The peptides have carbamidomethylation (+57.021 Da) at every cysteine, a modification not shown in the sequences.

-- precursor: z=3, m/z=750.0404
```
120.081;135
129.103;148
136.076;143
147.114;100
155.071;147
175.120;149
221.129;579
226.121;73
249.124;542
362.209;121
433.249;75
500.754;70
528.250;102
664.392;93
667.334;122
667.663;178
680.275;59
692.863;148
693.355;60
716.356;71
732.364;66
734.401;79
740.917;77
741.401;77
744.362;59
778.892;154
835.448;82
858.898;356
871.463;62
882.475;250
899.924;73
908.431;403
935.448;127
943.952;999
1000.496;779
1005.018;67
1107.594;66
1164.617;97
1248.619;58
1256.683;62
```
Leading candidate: TFIAVCGDRLDEHGQNFIR
Est. probability: 99%
Lower-ranked matches: none found
Molecular formula: C97H150N30O30S
Precursor error: +6.2 ppm
Bond coverage: 11 of 18
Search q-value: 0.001
Precursor neutral mass: 2247.099 Da
Fragment assignments:
ion	m/z
immonium F	120.081
y1	175.120
a2	221.129
b2	249.124
b3	362.209
b4	433.249
y8++	500.754
y17+++	667.334
y17+++ 13C	667.663
y11++	692.863
y18+++	716.356
y6	734.401
parent-NH3+++	744.362
y13++	778.892
y14++	858.898
y7	871.463
y15-NH3++	899.924
y15++	908.431
y16-NH3++	935.448
y16++	943.952
y8	1000.496
b11	1248.619

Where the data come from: Enzyme: trypsin. Mass spectrometer: LTQ Orbitrap Elite. Fragmentation method: HCD.